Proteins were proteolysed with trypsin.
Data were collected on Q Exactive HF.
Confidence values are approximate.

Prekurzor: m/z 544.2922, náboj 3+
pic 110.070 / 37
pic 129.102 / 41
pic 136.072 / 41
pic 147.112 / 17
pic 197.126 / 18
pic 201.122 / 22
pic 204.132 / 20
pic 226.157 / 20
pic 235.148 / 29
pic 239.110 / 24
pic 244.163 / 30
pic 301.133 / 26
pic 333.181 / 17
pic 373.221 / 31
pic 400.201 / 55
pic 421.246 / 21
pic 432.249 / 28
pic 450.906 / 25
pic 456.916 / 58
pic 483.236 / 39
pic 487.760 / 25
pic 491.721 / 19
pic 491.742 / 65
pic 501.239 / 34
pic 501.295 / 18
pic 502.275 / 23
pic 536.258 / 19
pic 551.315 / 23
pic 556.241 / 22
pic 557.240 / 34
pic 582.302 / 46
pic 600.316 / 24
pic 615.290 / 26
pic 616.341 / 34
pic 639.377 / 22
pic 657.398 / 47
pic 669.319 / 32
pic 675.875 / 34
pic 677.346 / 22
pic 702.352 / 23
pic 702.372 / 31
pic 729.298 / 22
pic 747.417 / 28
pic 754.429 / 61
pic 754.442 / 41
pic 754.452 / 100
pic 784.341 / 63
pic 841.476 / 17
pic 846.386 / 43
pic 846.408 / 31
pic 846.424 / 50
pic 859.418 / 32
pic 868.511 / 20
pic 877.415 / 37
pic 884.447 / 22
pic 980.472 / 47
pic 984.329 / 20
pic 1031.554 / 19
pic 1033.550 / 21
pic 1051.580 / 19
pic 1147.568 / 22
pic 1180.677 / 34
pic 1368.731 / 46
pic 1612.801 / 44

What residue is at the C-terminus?
The residue is lysine (K).

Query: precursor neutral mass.
1629.855 Da, calculated as (m/z − 1.00728) × 3.

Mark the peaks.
{"456.916": "y12^3", "400.201": "b3", "657.398": "y6", "1368.731": "y12", "582.302": "b5-18", "129.102": "y1-18", "754.442": "y7", "483.236": "b4-18", "877.415": "b7", "110.070": "immonium H", "616.341": "y11^2", "675.875": "y12-18^2", "501.239": "b4", "859.418": "b7-18", "235.148": "a2", "432.249": "y4", "600.316": "b5", "639.377": "y6-18", "204.132": "y2", "1031.554": "y9", "536.258": "b9^2", "147.112": "y1", "333.181": "y3"}

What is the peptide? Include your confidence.
VYHTVYNPPKVEGK (secure)